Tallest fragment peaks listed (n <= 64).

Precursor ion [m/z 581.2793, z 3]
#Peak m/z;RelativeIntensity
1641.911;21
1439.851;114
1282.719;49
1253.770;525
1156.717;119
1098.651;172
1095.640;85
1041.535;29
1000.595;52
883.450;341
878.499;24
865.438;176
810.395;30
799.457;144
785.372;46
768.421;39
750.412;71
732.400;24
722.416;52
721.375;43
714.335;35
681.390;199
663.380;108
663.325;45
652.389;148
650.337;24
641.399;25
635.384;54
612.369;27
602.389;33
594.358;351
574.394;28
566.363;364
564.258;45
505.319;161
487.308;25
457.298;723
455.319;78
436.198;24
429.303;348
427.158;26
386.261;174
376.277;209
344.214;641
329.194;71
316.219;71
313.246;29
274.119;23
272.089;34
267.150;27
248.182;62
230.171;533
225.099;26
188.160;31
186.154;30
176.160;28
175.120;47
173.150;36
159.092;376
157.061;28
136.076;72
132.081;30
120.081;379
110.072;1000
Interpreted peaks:
intact tag 230.171
F immonium 120.081
Y immonium 136.076
y1 175.120
b5 785.372
y5 663.325
y4 564.258
b5-CH4SO 721.375
b4 714.335
y6 810.395
b4-CH4SO 650.337
y3 436.198
y4-NH3²⁺ 274.119
First choice: [+229.1629]-M[+15.9949]SSYAFFVQTC[+57.0215]R (prob. 90%)
Mods: a TMT 6/10/11-plex tag on the N-terminus, oxidation on M1 and carbamidomethylation on C11
Formula: C74[13C]4H117N18[15N]O22S2
Calculated monoisotopic mass: 1740.8167 Da
Matched intensity: 15%
Bonds covered: 7 of 11
Residues the ladder does not order: M1-Y4, T10-C11

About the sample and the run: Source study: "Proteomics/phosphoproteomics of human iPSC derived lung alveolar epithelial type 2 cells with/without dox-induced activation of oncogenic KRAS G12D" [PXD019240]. Origin (species): Homo sapiens. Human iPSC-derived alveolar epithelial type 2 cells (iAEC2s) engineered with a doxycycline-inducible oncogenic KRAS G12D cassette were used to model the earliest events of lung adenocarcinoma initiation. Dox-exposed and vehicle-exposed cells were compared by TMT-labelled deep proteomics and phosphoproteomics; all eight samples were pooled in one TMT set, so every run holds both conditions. Experimental condition: strain: iPSC line with NKX2-1 GFP and SFTPC tdTomato reporters; material: iPSC-derived alveolar epithelial type 2 cells; genotype: doxycycline-inducible KRAS G12D in AAVS1; extract: whole proteome; tmt mix: doxycycline vs vehicle. Protease for the digest: trypsin. MS used: Q Exactive HF-X. Charge deconvolution was applied to those fragments whose charge was readable.